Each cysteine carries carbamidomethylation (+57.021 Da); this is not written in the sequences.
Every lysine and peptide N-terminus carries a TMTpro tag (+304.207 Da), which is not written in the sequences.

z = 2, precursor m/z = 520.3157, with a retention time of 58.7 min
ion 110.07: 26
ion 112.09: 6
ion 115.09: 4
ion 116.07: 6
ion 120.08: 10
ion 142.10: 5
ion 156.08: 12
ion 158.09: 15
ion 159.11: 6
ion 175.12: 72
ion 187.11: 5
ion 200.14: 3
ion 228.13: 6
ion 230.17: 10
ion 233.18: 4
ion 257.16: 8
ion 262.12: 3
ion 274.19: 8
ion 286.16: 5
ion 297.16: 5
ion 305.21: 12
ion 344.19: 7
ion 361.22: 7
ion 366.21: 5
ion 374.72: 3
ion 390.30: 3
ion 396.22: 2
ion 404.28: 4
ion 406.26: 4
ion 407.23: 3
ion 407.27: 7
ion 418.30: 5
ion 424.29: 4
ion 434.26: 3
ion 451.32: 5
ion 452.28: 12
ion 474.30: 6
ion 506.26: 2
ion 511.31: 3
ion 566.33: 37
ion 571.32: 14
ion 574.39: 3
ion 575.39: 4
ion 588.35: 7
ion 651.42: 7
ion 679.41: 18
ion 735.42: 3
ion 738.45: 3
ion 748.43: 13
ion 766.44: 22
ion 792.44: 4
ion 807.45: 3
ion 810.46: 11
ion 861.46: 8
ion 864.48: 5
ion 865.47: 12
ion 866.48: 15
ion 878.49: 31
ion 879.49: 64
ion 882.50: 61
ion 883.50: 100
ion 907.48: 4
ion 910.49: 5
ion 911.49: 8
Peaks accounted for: y1 +R 175.12; y2 +V 274.19; y3 +S 361.22; y4 +I 474.30; y6 +GG 588.35; b1 +F 452.28; b3 +GG 566.33; b4 +I 679.41; b5 +S 766.44; y1-NH3 158.09; y2-NH3 257.16; y3-NH3 344.19; y6-NH3 571.32; y6-NH3²⁺ 286.16; b5-H2O 748.43; a1 424.29; a4 651.42; a5 738.45; parent-H2O²⁺ 511.31; internal-GGI 228.13; R-NH3 immonium 112.09; F immonium 120.08; cleaved tag 305.21
Matches:
* FGGISVR, 98%
Precursor mass error: +2.1 ppm | Matched intensity: 39% | Bond coverage: 5 of 6 | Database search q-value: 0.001 | Source protein: Nucleoside diphosphate-linked moiety X motif 6 (NUDT6, P53370) | Residues: 53-59

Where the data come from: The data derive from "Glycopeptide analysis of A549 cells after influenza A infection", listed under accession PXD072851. Sample conditions: organism: Homo sapiens; influenza A virus; strain: A549; material: cells; fraction: F14. The digest was prepared with trypsin. Peptides were fragmented with HCD.